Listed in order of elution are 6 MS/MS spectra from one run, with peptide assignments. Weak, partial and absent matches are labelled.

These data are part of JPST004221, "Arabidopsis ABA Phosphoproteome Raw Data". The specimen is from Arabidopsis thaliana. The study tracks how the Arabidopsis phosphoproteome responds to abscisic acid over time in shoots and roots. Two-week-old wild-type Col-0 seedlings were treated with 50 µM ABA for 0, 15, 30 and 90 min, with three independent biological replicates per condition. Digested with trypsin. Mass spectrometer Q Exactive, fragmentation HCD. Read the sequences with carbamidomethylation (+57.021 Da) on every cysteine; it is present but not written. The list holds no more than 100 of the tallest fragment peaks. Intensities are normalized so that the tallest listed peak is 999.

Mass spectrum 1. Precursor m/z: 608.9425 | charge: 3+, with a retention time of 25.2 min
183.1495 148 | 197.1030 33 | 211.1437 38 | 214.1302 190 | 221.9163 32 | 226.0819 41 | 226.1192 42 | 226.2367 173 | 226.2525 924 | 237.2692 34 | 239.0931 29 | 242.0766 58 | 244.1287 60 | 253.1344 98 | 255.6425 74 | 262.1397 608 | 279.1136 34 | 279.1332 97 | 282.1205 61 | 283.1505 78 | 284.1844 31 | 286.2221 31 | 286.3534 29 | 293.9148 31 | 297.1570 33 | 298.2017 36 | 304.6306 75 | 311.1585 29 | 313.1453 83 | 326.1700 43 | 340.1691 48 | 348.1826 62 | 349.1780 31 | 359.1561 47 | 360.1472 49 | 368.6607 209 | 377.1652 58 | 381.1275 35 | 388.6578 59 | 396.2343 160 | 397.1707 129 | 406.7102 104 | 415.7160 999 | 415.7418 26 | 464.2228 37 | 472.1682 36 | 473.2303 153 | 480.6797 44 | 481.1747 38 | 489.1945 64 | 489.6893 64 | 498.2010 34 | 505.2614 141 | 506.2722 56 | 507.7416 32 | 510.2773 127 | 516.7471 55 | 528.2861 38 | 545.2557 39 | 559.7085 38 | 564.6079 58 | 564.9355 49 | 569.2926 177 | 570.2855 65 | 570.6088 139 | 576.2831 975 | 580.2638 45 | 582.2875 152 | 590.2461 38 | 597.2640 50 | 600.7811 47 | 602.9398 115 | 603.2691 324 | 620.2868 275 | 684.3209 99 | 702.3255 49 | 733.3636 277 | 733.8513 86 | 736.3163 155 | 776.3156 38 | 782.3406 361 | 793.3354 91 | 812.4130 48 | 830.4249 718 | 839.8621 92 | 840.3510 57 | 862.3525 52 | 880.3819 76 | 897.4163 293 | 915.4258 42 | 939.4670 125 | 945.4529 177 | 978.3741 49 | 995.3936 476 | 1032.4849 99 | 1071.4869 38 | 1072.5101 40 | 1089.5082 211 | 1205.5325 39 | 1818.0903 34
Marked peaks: 183.1495 int. PI-CO, 197.1030 b2-NH3+, 211.1437 int. PI, 214.1302 b2+, 239.0931 b4-NH3++, 244.1287 y2-H2O+, 253.1344 y4++, 255.6425 b5-H3PO4++, 262.1397 y2+, 283.1505 b3-H3PO4+, 304.6306 b5++, 326.1700 int. DPI, 348.1826 b7-H3PO4++, 359.1561 y3-H2O+, 368.6607 b6++, 377.1652 y3+, 381.1275 b3+, 388.6578 b7-NH3++, 396.2343 b4-H3PO4+, 397.1707 b7++, 406.7102 y7-H2O++, 415.7160 y7++, 464.2228 y8-H2O++, 473.2303 y8++, 489.1945 b9-H2O++, 489.6893 b9-NH3++, 498.2010 b9++, 505.2614 y4+, 507.7416 y9-H2O++, 510.2773 b5-H3PO4+, 516.7471 y9++, 545.2557 y10++, 569.2926 int. PIDKD, 576.2831 precursor-H3PO4+++, 590.2461 b5-H2O+, 602.9398 precursor-H2O+++, 603.2691 b11++, 620.2868 y5+, 684.3209 int. PIDKDD, 736.3163 b6+, 776.3156 b7-NH3+, 782.3406 b14++, 793.3354 b7+, 812.4130 y7-H2O+, 830.4249 y7+, 839.8621 b15++, 862.3525 b8-H2O+, 897.4163 b9-H3PO4+, 945.4529 y8+, 978.3741 b9-NH3+, 995.3936 b9+, 1032.4849 y9+, 1071.4869 y10-H2O+, 1089.5082 y10+, 1205.5325 b11+
Candidates, best first: {"RGS(ph)INQGSDPIDKDDK": 0.99}
Molecular formula: C70H118N23O32P; Calculated mass: 1823.8051 Da; Precursor error: +0.3 ppm; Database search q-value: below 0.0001

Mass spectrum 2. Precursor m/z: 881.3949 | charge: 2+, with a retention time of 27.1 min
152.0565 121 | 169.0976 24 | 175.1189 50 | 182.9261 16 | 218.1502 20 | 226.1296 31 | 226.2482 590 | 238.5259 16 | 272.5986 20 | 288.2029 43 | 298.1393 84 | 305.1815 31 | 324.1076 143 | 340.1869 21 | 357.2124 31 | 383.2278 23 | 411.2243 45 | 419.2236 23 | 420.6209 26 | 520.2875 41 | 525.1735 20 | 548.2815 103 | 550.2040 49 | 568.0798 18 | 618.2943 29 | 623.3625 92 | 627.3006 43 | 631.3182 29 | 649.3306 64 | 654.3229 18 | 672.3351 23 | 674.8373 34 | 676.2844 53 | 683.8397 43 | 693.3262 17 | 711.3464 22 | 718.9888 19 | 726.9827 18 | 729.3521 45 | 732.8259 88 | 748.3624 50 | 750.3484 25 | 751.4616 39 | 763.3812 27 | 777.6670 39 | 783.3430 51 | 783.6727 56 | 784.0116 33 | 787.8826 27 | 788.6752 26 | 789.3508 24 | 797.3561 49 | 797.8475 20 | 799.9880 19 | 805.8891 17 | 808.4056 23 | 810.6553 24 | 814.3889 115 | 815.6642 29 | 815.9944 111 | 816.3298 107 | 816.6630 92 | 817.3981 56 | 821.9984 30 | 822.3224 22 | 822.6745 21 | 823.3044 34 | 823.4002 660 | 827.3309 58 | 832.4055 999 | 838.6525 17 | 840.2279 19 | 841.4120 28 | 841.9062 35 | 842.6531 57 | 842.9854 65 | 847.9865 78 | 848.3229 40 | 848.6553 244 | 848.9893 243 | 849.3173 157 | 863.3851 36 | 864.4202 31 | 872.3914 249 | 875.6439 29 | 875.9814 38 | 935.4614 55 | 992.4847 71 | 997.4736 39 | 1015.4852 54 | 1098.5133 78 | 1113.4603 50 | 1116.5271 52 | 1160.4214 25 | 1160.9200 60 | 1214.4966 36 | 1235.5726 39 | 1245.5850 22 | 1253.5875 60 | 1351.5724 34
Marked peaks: 169.0976 b2+, 218.1502 y2+, 298.1393 b3+, 305.1815 y3+, 340.1869 int. PEL, 383.2278 a4+, 411.2243 b4+, 419.2236 y4+, 520.2875 a5+, 548.2815 b5+, 627.3006 y14-H3PO4++, 631.3182 b6-H2O+, 649.3306 b6+, 672.3351 y7-H3PO4+, 676.2844 y14++, 683.8397 y15-H3PO4++, 729.3521 y8-H3PO4+, 732.8259 y15++, 748.3624 y16-H3PO4++, 763.3812 b8+, 797.3561 y16++, 827.3309 y8+, 832.4055 precursor-H3PO4++, 864.4202 b9+, 872.3914 precursor-H2O++, 935.4614 b10+, 992.4847 b11+, 1015.4852 y12-H3PO4+, 1113.4603 y12+, 1116.5271 y13-H3PO4+, 1214.4966 y13+, 1245.5850 b14-H3PO4+, 1253.5875 y14-H3PO4+, 1351.5724 y14+
Candidates, best first: {"APELHTGGTAGPSS(ph)NSAK": 0.55, "APELHTGGTAGPS(ph)SNSAK": 0.45}
Localization is not certain.

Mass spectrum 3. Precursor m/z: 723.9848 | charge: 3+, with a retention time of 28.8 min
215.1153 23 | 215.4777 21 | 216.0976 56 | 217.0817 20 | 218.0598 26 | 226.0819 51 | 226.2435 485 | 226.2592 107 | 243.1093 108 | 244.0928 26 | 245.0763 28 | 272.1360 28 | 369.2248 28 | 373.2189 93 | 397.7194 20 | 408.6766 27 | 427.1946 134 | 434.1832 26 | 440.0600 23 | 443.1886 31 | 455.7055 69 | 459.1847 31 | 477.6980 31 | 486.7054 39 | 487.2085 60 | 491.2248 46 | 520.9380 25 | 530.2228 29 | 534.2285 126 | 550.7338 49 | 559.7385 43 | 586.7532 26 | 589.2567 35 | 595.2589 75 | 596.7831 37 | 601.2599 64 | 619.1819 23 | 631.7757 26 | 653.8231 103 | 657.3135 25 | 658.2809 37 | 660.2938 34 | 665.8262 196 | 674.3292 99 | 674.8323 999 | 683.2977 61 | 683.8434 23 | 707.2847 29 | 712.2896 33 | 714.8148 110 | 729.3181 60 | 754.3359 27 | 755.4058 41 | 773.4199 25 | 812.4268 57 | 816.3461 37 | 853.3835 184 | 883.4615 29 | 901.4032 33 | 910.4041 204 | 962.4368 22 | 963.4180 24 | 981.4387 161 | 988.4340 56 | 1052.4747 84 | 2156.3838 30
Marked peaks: 215.1153 a2+, 216.0976 int. GAS, 226.0819 b2-NH3+, 243.1093 b2+, 373.2189 y3+, 427.1946 y7++, 455.7055 y8++, 459.1847 b4+, 491.2248 y9++, 530.2228 b5+, 601.2599 b6+, 658.2809 b7+, 712.2896 b8-NH3+, 729.3181 b8+, 755.4058 y7-H3PO4+, 812.4268 y8-H3PO4+, 816.3461 b9+, 853.3835 y7+, 883.4615 y9-H3PO4+, 910.4041 y8+, 981.4387 y9+, 1052.4747 y10+
Candidates, best first: {"NQTDAAGASSSQAAGPTTT(ph)PTR": 0.65, "NQTDAAGASSSQAAGPTT(ph)TPTR": 0.15, "NQTDAAGASSSQAAGPT(ph)TTPTR": 0.15}
Localization is not certain.

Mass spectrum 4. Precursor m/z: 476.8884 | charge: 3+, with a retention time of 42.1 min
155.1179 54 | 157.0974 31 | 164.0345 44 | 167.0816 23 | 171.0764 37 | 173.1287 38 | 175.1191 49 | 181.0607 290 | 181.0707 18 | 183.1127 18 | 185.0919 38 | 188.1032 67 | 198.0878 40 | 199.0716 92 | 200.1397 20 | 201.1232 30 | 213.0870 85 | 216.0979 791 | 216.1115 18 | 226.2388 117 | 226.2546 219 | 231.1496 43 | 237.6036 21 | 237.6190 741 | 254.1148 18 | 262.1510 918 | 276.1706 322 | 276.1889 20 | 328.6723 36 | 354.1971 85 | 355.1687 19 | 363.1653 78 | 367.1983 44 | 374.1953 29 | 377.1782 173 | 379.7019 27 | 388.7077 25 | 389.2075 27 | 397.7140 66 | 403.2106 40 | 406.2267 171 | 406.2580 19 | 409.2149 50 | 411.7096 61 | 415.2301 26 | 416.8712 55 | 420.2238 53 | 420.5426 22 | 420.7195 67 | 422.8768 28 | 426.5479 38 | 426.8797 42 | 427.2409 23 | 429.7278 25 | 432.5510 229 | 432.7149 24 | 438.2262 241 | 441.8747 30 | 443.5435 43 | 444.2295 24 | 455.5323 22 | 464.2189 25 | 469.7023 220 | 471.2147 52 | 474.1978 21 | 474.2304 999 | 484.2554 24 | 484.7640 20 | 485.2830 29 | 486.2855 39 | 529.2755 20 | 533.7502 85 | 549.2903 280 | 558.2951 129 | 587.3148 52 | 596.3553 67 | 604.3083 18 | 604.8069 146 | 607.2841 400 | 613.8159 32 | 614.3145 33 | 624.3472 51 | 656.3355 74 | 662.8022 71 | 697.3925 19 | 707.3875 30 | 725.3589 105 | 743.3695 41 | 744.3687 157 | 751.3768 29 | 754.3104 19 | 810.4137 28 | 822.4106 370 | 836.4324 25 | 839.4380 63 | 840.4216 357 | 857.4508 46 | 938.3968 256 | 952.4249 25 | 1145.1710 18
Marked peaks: 157.0974 int. PS-CO, 167.0816 int. PS-H2O, 175.1191 y1+, 185.0919 int. PS, 188.1032 a2+, 198.0878 b2-H2O+, 199.0716 b2-NH3+, 213.0870 int. PD, 216.0979 b2+, 237.6190 y4++, 262.1510 y2+, 276.1706 int. FK, 328.6723 y6-H3PO4++, 363.1653 b3+, 377.1782 y3+, 444.2295 precursor-H3PO4+++, 469.7023 y8++, 471.2147 precursor-NH3+++, 474.2304 y4+, 484.7640 y9-H3PO4++, 533.7502 y9++, 558.2951 y10-H3PO4++, 587.3148 y5+, 607.2841 y10++, 656.3355 y6-H3PO4+, 662.8022 y11-NH3++, 743.3695 y7-H3PO4+, 744.3687 b7-H3PO4+, 754.3104 y6+, 840.4216 y8-H3PO4+, 857.4508 b8-H3PO4+, 938.3968 y8+
Candidates, best first: {"SQFKPSS(ph)LPDSR": 0.95}
Molecular formula: C58H94N17O23P; Calculated mass: 1427.6446 Da; Precursor error: -0.9 ppm; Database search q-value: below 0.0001

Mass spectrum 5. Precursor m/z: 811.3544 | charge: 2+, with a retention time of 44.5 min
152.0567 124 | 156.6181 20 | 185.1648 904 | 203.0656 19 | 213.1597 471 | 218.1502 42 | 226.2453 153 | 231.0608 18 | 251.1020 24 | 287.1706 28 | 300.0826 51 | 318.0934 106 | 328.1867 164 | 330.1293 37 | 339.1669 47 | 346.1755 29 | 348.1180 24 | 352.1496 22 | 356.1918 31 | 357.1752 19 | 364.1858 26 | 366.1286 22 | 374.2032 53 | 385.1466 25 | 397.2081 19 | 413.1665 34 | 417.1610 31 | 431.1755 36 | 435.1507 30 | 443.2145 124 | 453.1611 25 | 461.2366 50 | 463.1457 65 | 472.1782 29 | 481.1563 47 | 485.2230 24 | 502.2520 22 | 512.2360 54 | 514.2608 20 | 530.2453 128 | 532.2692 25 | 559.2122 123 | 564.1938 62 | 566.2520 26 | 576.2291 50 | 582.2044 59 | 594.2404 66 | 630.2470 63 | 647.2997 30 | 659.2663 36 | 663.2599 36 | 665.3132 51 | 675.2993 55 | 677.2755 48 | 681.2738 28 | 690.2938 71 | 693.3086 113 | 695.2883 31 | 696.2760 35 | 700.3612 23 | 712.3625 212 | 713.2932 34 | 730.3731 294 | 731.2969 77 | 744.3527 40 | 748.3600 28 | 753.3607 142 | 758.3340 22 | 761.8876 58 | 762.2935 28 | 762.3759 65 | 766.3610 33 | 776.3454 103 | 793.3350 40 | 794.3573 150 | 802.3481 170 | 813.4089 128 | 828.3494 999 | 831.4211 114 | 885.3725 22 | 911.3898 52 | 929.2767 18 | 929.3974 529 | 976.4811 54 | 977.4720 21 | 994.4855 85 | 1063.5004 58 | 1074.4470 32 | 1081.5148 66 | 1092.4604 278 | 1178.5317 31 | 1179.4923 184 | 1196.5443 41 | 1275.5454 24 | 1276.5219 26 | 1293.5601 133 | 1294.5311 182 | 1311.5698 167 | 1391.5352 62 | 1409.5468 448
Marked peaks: 185.1648 a2+, 203.0656 int. DS, 213.1597 b2+, 218.1502 y2+, 231.0608 int. DD, 251.1020 int. SY, 287.1706 y3-H3PO4+, 300.0826 int. DDS-H2O, 318.0934 int. DDS, 328.1867 b3+, 330.1293 int. VDD, 348.1180 int. DSY-H2O, 352.1496 int. SYT, 357.1752 int. PTAS, 366.1286 int. DSY, 374.2032 y4-H3PO4+, 385.1466 y3+, 417.1610 int. VDDS, 443.2145 b4+, 461.2366 y5-H3PO4+, 472.1782 y4+, 481.1563 int. DDSY, 502.2520 a5+, 512.2360 b5-H2O+, 530.2453 b5+, 532.2692 y6-H3PO4+, 559.2122 y5+, 630.2470 y6+, 665.3132 a6+, 675.2993 b6-H2O+, 693.3086 b6+, 696.2760 y13-H2O++, 713.2932 y7-H2O+, 730.3731 y8-H3PO4+, 731.2969 y7+, 766.3610 a7+, 776.3454 b7-H2O+, 794.3573 b7+, 802.3481 precursor-H2O++, 828.3494 y8+, 831.4211 y9-H3PO4+, 911.3898 y9-H2O+, 929.3974 y9+, 994.4855 y10-H3PO4+, 1063.5004 b10+, 1074.4470 y10-H2O+, 1081.5148 y11-H3PO4+, 1092.4604 y10+, 1179.4923 y11+, 1196.5443 y12-H3PO4+, 1294.5311 y12+, 1311.5698 y13-H3PO4+, 1391.5352 y13-H2O+, 1409.5468 y13+
Candidates, best first: {"LVDDSYTPTASSS(ph)AK": 0.95}
Molecular formula: C65H105N16O30P; Calculated mass: 1620.6920 Da; Precursor error: +1.4 ppm; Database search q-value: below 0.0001

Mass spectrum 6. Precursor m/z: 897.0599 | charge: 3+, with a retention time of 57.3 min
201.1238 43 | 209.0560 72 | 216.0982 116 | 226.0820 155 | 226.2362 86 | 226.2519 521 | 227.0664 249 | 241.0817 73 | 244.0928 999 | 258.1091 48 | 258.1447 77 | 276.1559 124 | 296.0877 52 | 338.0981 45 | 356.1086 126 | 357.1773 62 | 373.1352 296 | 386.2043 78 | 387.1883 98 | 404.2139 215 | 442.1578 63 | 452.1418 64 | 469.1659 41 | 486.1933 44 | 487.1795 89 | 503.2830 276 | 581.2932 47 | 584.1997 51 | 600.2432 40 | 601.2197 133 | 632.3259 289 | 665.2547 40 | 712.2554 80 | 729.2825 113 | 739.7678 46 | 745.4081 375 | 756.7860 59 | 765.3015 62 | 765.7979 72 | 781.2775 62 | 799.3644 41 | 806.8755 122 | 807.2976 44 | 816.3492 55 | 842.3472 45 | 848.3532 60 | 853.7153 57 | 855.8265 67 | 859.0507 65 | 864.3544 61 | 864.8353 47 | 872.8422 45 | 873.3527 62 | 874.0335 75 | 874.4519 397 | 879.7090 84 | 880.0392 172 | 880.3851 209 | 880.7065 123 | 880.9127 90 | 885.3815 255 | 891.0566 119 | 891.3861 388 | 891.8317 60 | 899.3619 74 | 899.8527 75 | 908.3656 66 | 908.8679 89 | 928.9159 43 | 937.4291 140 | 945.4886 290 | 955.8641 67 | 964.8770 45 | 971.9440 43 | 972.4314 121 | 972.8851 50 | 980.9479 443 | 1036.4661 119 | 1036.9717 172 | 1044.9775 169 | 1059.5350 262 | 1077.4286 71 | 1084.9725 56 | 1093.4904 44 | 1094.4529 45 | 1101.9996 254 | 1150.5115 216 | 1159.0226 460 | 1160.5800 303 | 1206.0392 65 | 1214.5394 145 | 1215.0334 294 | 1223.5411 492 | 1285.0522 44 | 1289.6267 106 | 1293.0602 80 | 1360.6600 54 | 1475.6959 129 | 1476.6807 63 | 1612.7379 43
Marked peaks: 216.0982 a2+, 226.0820 b2-H2O+, 227.0664 b2-NH3+, 244.0928 b2+, 258.1091 int. QE, 258.1447 y2-H2O+, 276.1559 y2+, 356.1086 b3-NH3+, 357.1773 int. EVQ, 373.1352 b3+, 386.2043 y3-H2O+, 387.1883 y3-NH3+, 404.2139 y3+, 469.1659 b4-H2O+, 486.1933 int. QENN, 487.1795 b4+, 503.2830 y4+, 584.1997 b5-NH3+, 601.2197 b5+, 632.3259 y5+, 665.2547 b11++, 712.2554 b6-NH3+, 729.2825 b6+, 745.4081 y6+, 756.7860 b13-NH3++, 765.3015 b13++, 765.7979 b13++ isotope, 806.8755 y14++, 872.8422 b15++, 874.4519 y7+, 891.0566 precursor-H2O+++, 891.3861 precursor-NH3+++, 899.3619 b16-H2O++, 899.8527 b16-NH3++, 908.3656 b16++, 908.8679 b16++ isotope, 928.9159 y16-NH3++, 937.4291 y16++, 945.4886 y8+, 971.9440 y17-H2O++, 972.4314 y17-NH3++, 972.8851 b17++, 980.9479 y17++, 1036.4661 y18-NH3++, 1036.9717 y18-NH3++ isotope, 1044.9775 y18++, 1059.5350 y9+, 1077.4286 b9+, 1093.4904 y19-NH3++, 1101.9996 y19++, 1150.5115 y20-NH3++, 1159.0226 y20++, 1160.5800 y10+, 1214.5394 y21-H2O++, 1215.0334 y21-NH3++, 1223.5411 y21++, 1289.6267 y11+, 1360.6600 y12+, 1475.6959 y13+, 1612.7379 y14+
Candidates, best first: {"DQENNQSNFHDAETNAELEVQEK": 0.99}
Molecular formula: C109H165N33O47; Calculated mass: 2688.1536 Da; Precursor error: +1.6 ppm; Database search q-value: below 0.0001